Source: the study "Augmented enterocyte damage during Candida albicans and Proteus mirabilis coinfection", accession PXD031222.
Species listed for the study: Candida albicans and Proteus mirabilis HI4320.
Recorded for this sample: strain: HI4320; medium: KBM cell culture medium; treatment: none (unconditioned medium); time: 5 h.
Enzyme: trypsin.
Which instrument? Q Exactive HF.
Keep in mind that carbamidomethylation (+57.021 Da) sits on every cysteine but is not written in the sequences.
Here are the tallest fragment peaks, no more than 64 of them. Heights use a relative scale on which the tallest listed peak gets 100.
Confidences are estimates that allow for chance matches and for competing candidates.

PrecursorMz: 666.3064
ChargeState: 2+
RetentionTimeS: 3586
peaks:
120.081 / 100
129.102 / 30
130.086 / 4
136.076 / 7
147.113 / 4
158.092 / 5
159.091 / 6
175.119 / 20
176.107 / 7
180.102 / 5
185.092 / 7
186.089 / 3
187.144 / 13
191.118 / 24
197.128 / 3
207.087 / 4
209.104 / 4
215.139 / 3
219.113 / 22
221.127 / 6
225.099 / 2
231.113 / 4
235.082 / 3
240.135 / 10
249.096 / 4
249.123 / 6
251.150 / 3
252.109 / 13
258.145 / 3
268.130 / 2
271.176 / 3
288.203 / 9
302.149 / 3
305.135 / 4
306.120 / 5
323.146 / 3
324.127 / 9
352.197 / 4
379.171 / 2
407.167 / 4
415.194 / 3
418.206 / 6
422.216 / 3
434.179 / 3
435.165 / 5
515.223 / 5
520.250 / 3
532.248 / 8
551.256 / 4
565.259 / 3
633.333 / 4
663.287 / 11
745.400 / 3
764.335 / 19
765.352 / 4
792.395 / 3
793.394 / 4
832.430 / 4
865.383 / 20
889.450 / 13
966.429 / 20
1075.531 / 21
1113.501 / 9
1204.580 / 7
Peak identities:
* 175.119 = y1
* 418.206 = y4
* 532.248 = y5
* 663.287 = y6
* 764.335 = y7
* 865.383 = y8
* 966.429 = y9
* 1113.501 = y10
* 219.113 = b2
* 158.092 = y1-NH3
* 515.223 = y5-NH3
* 323.146 = y6-H2O 2+
* 191.118 = a2
* 221.127 = internal-FT-CO
* 231.113 = internal-FT-H2O
* 249.123 = internal-FT
* 120.081 = imm(F)
What it could be: {"FAFTTTMNGGER": 0.99}
Mods: none | Chemical formula: C57H86N16O19S | Mass error: +0.5 ppm | Cleavages seen: 8 of 11 | Protein match: Na(+)-translocating NADH-quinone reductase subunit A (nqrA, B4EUT4) | Protein positions: 361-372 | Neutral mass: 1330.598 Da
Likely interfering peptide: KEWGSAAWELR [z=2] - b2 258.145, y2 288.203, y6 745.400, y7 832.430, y8 889.450, y9 1075.531, y10 1204.580